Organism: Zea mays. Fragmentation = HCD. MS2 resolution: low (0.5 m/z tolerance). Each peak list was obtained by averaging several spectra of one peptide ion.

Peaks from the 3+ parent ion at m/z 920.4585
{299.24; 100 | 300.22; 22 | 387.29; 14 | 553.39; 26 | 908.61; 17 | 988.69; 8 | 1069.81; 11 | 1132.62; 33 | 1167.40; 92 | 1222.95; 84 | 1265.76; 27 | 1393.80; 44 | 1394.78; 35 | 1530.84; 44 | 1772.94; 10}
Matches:
1. NAIQAGFDAVEIHGAHGYLLEQFMK - 90%
Ion assignments: 299.24 is b3, 553.39 is y4, 908.61 is y7, 1167.40 is y21^2, 1265.76 is y10, 1393.80 is y12, 1394.78 is y12 iso1, 1530.84 is y13, 1772.94 is y15